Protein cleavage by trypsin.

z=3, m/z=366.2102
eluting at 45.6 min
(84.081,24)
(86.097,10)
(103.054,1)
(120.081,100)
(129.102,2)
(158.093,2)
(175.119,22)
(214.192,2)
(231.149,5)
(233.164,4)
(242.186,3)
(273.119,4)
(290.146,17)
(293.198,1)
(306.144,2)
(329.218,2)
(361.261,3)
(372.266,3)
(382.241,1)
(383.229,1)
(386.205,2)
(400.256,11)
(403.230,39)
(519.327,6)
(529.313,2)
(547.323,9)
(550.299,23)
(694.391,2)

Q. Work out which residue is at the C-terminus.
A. Arginine, R.

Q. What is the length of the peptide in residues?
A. A total of 9 residues.

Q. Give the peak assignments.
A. imm(F) = 120.081, y3 = 403.230, imm(K-NH3) = 84.081, y4 = 550.299, y1 = 175.119, y2 = 290.146, b4 = 400.256, imm(L/I) = 86.097, b5 = 547.323, a5 = 519.327, y2-NH3 = 273.119, b2 = 242.186, b6 = 694.391, y1-NH3 = 158.093, a2 = 214.192, b5-H2O = 529.313, y3-NH3 = 386.205, int(SAF) = 306.144, b3 = 329.218, b4-NH3 = 383.229, b4-H2O = 382.241

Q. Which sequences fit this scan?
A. KLSAFFLDR
Confidence: 0.99

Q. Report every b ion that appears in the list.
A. b2, b3, b4, b5 and b6.

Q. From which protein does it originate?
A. UNC-45/Cro1/She4 central domain-containing protein (SMACR_08804, A0A8S8ZGG1), residues 114 to 122.

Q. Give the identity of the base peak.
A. m/z: 120.081 | Ion: imm(F) | Description: the immonium ion of phenylalanine

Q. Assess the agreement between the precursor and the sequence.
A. Theoretical m/z = 366.2098, thus error = +1.0 ppm.